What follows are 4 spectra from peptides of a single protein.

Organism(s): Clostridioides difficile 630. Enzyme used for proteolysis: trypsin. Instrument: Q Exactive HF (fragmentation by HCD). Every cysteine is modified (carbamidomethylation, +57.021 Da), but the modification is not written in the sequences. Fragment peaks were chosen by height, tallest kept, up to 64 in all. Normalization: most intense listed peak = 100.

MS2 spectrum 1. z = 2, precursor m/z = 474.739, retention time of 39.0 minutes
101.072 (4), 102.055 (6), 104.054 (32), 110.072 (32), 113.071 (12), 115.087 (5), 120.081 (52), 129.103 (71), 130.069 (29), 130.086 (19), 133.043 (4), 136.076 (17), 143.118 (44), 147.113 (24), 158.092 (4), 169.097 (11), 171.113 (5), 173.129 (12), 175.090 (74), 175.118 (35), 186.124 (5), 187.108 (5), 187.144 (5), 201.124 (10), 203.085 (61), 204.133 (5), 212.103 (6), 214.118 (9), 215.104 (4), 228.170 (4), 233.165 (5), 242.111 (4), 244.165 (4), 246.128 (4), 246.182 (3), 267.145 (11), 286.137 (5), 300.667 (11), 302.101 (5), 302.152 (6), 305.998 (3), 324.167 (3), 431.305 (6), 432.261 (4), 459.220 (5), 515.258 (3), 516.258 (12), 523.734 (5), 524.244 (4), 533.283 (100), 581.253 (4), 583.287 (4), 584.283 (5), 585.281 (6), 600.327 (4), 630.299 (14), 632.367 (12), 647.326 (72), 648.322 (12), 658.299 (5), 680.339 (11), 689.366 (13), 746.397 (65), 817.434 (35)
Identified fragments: y4 = 533.283 | a2 = 175.090 | y5 = 647.326 | y6 = 746.397 | b2 = 203.085 | imm(F) = 120.081 | internal-AV-CO = 143.118 | y1 = 175.118 | y7 = 817.434 | imm(M) = 104.054 | y5-NH3 = 630.299 | y4-NH3 = 516.258 | y4 2+ = 267.145 | internal-VN = 214.118 | b3 = 302.152 | internal-NP = 212.103 | internal-VN-CO = 186.124 | internal-AV = 171.113 | y1-NH3 = 158.092 | y5 2+ = 324.167
Peptide call: MAVNPNFR
Assignment confidence: high

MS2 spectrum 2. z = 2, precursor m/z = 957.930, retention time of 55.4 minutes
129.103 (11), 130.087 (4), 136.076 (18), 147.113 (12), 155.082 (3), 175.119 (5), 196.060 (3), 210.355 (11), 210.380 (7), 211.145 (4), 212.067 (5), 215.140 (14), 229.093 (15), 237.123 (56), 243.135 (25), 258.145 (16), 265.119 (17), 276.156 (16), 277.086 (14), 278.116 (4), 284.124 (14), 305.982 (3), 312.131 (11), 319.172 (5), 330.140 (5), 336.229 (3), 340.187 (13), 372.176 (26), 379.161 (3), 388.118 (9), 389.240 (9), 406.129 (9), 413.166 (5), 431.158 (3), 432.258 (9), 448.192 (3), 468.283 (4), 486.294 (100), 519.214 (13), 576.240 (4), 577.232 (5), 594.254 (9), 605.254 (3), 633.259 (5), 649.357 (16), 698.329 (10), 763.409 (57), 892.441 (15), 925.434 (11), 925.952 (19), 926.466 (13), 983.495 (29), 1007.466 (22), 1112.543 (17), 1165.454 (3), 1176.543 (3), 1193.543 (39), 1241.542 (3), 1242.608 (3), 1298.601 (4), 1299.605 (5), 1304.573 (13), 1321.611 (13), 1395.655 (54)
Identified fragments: y4 = 486.294 | a2 = 237.123 | y9 = 1193.543 | internal-LE = 243.135 | y8 = 1007.466 | imm(Y) = 136.076 | b2 = 265.119 | y2 = 276.156 | y5 = 649.357 | y2-H2O = 258.145 | y7 = 892.441 | internal-NN = 229.093 | internal-LE-CO = 215.140 | internal-PLE = 340.187 | y10-NH3 = 1304.573 | y10 = 1321.611 | y1 = 147.113 | internal-NNT-H2O = 312.131 | y1-H2O = 129.103 | b5 = 594.254 | y3 = 389.240 | internal-NNT = 330.140 | b5-NH3 = 577.232 | internal-PL = 211.145 | y1-NH3 = 130.087 | y4-H2O = 468.283 | internal-YN = 278.116 | b5-H2O = 576.240 | b3 = 379.161 | internal-WDE = 431.158
Peptide call: TYNNTQWDENYPLEK
Assignment confidence: high

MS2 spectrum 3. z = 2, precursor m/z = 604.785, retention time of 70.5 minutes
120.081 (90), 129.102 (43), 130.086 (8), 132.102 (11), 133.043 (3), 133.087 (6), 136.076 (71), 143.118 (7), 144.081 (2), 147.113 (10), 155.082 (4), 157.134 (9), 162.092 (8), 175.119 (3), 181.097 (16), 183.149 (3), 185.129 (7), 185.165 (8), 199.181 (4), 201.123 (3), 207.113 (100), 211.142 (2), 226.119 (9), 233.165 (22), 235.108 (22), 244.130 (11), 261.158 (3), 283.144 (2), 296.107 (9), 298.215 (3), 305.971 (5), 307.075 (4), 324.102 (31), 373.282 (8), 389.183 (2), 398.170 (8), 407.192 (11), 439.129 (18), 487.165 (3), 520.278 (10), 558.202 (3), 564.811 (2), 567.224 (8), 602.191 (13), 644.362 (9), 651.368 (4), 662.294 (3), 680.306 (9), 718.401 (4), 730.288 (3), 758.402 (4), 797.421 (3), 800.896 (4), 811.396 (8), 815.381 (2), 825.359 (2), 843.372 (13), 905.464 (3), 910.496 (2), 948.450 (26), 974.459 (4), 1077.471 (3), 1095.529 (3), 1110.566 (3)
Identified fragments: a2 = 207.113 | imm(F) = 120.081 | imm(Y) = 136.076 | internal-YC = 324.102 | b2 = 235.108 | internal-CYD = 439.129 | internal-YCYD = 602.191 | internal-YDK = 407.192 | internal-DK = 244.130 | y1 = 132.102 | internal-YDKI = 520.278 | internal-YC-CO = 296.107 | internal-CYDK = 567.224 | y6 = 811.396 | y3 = 373.282 | b3 = 398.170 | y5 = 651.368 | y7 = 974.459 | b8 = 1077.471 | imm(C(cam)) = 133.043 | internal-YCY = 487.165 | b4 = 558.202
Peptide call: SFYCYDKIL
Assignment confidence: high

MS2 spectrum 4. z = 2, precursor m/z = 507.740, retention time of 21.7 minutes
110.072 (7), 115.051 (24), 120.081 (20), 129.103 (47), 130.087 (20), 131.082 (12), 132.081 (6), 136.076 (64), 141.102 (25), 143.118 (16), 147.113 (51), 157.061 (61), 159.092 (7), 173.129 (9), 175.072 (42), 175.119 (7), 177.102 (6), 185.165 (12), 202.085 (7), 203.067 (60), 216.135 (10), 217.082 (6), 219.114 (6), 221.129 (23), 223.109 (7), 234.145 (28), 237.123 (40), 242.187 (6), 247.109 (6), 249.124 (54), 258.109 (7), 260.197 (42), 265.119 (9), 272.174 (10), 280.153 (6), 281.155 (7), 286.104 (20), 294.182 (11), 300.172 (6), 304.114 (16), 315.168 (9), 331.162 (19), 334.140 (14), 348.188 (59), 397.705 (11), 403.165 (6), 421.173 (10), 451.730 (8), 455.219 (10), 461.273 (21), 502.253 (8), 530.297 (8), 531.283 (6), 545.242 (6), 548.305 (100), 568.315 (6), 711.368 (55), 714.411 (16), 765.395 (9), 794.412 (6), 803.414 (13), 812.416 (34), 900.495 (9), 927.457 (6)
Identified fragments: y5 = 548.305 | imm(Y) = 136.076 | b2 = 203.067 | y3 = 348.188 | y6 = 711.368 | y1 = 147.113 | y1-H2O = 129.103 | a2 = 175.072 | internal-TY-CO = 237.123 | y7 = 812.416 | y2 = 234.145 | y4 = 461.273 | b3-H2O = 286.104 | y1-NH3 = 130.087 | y3-NH3 = 331.162 | b3 = 304.114 | y7-H2O 2+ = 397.705 | y2-H2O = 216.135 | y8-H2O 2+ = 455.219 | internal-TY = 265.119 | internal-SIN = 315.168 | y5-H2O = 530.297 | y7-H2O = 794.412 | internal-DT = 217.082 | y5-NH3 = 531.283 | internal-TY-H2O = 247.109
Peptide call: SDTYSINSK
Assignment confidence: high

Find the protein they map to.
Acetyltransferase (CD630_08360, Q18A31).

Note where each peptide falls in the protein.
TYNNTQWDENYPLEK (26-40), MAVNPNFR (91-98), SDTYSINSK (124-132), SFYCYDKIL (156-164).

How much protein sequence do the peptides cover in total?
41 of its 164 residues (25%).